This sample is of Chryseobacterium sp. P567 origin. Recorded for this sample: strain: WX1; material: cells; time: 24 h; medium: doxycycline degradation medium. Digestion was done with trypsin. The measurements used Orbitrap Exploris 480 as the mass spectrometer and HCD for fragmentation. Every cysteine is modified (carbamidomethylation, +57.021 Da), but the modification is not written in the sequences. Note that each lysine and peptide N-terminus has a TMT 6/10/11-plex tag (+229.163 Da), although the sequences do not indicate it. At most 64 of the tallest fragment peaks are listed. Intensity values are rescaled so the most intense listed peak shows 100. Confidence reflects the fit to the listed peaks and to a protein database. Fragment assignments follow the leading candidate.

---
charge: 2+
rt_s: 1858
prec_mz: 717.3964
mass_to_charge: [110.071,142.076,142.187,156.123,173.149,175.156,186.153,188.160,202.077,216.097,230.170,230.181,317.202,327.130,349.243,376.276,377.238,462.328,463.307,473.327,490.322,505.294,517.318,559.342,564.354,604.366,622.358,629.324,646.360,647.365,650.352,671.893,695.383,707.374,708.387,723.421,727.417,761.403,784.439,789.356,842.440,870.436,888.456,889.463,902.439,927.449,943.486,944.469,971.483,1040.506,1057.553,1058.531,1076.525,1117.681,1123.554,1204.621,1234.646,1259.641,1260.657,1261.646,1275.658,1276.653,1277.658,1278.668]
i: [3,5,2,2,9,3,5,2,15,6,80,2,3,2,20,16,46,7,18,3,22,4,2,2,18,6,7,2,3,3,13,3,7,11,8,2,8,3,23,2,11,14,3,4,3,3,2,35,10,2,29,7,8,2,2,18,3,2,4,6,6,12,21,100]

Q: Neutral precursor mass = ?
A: By the relation M = (m/z − 1.00728) × 2, M is 1432.778 Da.

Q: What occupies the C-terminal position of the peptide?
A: The residue is lysine (K).

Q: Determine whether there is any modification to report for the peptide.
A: Nope.

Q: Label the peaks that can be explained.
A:
376.276 y1
463.307 y2
564.354 y3
727.417 y4
784.439 y5
944.469 y6
1057.553 y7
377.238 b1
490.322 b2
650.352 b3
707.374 b4
870.436 b5
971.483 b6
927.449 y6-NH3
1040.506 b7-H2O
349.243 a1
462.328 a2
622.358 a3
842.440 a5
943.486 a6
708.387 precursor-H2O²⁺
230.170 intact tag

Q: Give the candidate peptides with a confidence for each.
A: FLCGYTSK (very high)

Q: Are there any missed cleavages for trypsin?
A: Count: 0.

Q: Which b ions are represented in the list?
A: b1, b2, b3, b4, b5 and b6.

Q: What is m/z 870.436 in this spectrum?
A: The peak at m/z 870.436 is the ion b5, which here means the first 5 residues (FLCGY), charge 1+.

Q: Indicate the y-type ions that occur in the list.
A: y1, y2, y3, y4, y5, y6 and y7.